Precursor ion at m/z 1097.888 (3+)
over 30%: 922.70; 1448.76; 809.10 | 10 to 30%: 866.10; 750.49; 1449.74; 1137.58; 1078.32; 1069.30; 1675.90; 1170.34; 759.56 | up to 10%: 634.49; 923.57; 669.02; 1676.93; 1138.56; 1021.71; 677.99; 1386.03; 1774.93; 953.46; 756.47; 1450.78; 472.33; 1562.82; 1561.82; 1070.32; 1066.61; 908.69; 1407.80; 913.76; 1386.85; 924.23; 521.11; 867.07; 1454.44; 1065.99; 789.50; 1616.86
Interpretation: (tmtpro)-ADHQPLTEASYVNLPTIALC(triox)NTDSPLR
Confidence in the match: fairly confident, 85%
Competing matches: nothing close
Modifications: a TMTpro tag on the N-terminus and trioxidation on C20
Molecular formula: C135[13C]7H228N36[15N]2O49S
Matched intensity: 87%
Neutral mass: 3290.642 Da
Order not fixed by the main ion series: A1-Q4, P5-A9, P15-T16, C20-D23, P25-R27
Labelled peaks: 472.33 -> y4, 634.49 -> b9²⁺, 677.99 -> b10²⁺, 750.49 -> b11-H2O²⁺, 756.47 -> b4, 759.56 -> b11²⁺, 809.10 -> b12²⁺, 866.10 -> b13²⁺, 913.76 -> b14-H2O²⁺, 922.70 -> b14²⁺, 953.46 -> y8, 1021.71 -> b16²⁺, 1066.61 -> y9, 1069.30 -> b17-H2O²⁺, 1078.32 -> b17²⁺, 1137.58 -> y10, 1138.56 -> y10+i, 1170.34 -> b19²⁺, 1448.76 -> y13, 1449.74 -> y13+i, 1454.44 -> b24²⁺, 1561.82 -> y14, 1562.82 -> y14+i, 1616.86 -> b12, 1675.90 -> y15, 1676.93 -> y15+i, 1774.93 -> y16

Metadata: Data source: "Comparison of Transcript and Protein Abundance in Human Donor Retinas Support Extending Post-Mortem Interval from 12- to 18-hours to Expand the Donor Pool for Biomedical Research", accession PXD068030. Sample origin: Homo sapiens. Sample conditions: material: retina (macular punch inferior to fovea); mixed in multiplex: post-mortem interval 12 h and 18 h, 7 donors; fraction: high pH fraction 24% acetonitrile. The protease used was trypsin. Peptides were fragmented with CID and the spectra were recorded on Orbitrap Eclipse. MS2 resolution: low (0.5 m/z tolerance).